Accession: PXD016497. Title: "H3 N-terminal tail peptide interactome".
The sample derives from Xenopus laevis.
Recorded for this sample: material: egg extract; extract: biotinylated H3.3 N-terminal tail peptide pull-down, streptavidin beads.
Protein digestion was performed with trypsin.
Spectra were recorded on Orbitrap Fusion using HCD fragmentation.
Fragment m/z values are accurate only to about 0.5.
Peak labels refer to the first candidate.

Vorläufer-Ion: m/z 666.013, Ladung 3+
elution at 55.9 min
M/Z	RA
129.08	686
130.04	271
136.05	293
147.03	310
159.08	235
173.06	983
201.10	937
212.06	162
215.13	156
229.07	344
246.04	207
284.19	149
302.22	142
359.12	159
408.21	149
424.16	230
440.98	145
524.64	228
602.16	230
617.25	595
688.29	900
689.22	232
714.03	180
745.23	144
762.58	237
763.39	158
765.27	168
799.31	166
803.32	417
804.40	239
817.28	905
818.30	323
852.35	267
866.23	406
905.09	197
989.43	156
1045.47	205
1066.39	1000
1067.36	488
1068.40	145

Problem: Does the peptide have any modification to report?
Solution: Nope.

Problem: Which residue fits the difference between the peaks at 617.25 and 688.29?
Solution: Between the peaks lies a gap of 71.04, matching alanine (A), for which the residue mass is 71.04.

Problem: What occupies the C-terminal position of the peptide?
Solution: Lysine, i.e. K.

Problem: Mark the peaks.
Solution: 147.03: y1; 246.04: y2; 359.12: y3; 617.25: y6; 688.29: y7; 817.28: y8; 1045.47: y10; 201.10: b2; 302.22: b3; 852.35: b8; 1066.39: b10; 129.08: y1-H2O; 229.07: y2-NH3; 799.31: y8-H2O; 524.64: b10-H2O++; 173.06: a2; 136.05: immonium Y; 689.22: y7 iso1; 818.30: y8 iso1; 1067.36: b10 iso1

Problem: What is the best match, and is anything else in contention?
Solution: SLTYKDSGVDIEAGNSLVK (secure, 99%)

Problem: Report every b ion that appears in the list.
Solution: b2, b3, b8 and b10.

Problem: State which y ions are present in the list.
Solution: y1, y2, y3, y6, y7, y8 and y10.

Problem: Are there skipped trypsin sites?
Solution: The count is 1, after K5.

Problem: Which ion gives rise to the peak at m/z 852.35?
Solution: You are looking at b8 at m/z 852.35, which corresponds to the first 8 residues (SLTYKDSG), charge 1+.